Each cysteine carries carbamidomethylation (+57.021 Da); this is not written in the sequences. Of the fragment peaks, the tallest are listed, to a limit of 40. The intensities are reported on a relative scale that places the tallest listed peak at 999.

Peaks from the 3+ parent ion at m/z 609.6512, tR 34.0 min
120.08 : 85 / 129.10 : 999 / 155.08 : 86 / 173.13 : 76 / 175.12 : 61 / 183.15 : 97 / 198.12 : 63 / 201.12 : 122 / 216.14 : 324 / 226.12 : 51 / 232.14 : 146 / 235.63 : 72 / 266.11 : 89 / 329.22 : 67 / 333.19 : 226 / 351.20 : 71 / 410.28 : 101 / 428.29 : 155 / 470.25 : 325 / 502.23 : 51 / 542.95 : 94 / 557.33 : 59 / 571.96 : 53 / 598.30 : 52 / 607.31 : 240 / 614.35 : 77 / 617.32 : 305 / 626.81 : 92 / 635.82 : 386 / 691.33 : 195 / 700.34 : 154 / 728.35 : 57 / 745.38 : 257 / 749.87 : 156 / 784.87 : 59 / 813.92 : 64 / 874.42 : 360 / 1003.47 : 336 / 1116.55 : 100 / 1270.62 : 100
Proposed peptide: LSKVEGPLEEQFHTGR
Estimated confidence: 99%
PTMs: none; Formula: C80H127N23O26; Monoisotopic mass: 1825.9323 Da; Intensity explained: 79%; Backbone bonds with an ion: 15 of 15; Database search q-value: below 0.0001; Residues whose order the peaks leave open: none
Peaks accounted for: {"y11 2+": 635.82, "y7": 874.42, "y8": 1003.47, "y4": 470.25, "SK internal": 216.14, "y5": 617.32, "y6": 745.38, "y10 2+": 607.31, "y3": 333.19, "y12-H2O 2+": 691.33, "y13 2+": 749.87, "b4": 428.29, "y12 2+": 700.34, "y2": 232.14, "b2": 201.12, "b4-H2O": 410.28, "y9": 1116.55, "y11": 1270.62, "y14 3+": 542.95, "y11-H2O 2+": 626.81, "GP internal": 155.08, "imm F": 120.08, "b6": 614.35, "a2": 173.13, "y4 2+": 235.63, "b3": 329.22, "y14 2+": 813.92, "SK-H2O internal": 198.12, "y1": 175.12, "b5": 557.33, "y6-NH3": 728.35, "y15 3+": 571.96, "y10-H2O 2+": 598.30, "y8 2+": 502.23}

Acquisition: This sample is of Trichoplusia ni origin. Recorded for this sample: strain: High Five cells; material: purified recombinant human UBR4/KCMF1/CALM1 complex with copurified insect proteins; extract: HisTrap affinity and size-exclusion purification. Proteolysis: trypsin. Spectra were acquired by HCD fragmentation; the instrument was Orbitrap Exploris 480.